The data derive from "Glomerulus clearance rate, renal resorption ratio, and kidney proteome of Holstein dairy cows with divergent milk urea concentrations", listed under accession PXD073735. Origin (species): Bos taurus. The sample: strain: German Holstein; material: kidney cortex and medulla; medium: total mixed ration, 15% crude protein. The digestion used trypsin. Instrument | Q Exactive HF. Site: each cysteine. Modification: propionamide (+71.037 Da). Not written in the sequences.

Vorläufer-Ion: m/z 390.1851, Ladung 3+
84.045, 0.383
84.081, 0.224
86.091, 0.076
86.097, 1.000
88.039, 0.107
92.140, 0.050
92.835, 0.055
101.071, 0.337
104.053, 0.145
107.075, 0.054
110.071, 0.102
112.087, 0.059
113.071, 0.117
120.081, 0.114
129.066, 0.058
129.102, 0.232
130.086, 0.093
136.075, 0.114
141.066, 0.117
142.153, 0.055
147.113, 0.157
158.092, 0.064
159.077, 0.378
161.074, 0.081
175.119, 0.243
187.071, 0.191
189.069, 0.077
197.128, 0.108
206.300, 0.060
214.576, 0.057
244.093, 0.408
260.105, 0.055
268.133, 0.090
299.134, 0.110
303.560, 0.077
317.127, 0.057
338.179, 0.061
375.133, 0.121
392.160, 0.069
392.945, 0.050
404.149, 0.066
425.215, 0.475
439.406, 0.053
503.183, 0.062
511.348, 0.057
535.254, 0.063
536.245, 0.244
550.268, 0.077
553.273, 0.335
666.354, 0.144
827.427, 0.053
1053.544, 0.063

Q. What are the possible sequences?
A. DAGMQLQSYR
Confidence: 99%
Alternative assignments: nothing close

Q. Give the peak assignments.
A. 86.097 -> imm. L/I, 425.215 -> y3, 244.093 -> b3, 84.045 -> imm. Q-NH3, 159.077 -> a2, 101.071 -> imm. Q, 553.273 -> y4, 536.245 -> y4-NH3, 175.119 -> y1, 187.071 -> b2, 104.053 -> imm. M, 666.354 -> y5, 375.133 -> b4, 136.075 -> imm. Y, 88.039 -> a1, 268.133 -> y4-H2O++, 161.074 -> int(GM-CO), 189.069 -> int(GM), 158.092 -> y1-NH3, 338.179 -> y2, 112.087 -> imm. R-NH3, 129.066 -> int(AG), 317.127 -> int(GMQ), 260.105 -> int(MQ)

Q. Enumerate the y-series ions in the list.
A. y1, y2, y3, y4 and y5.

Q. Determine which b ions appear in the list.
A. b2, b3 and b4.

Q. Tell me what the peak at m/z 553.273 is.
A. Assignment for m/z 553.273: y4, i.e. the last 4 residues (QSYR), charge 1+.

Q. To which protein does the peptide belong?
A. Aspartate aminotransferase, mitochondrial (GOT2, P12344), residues 171 to 180.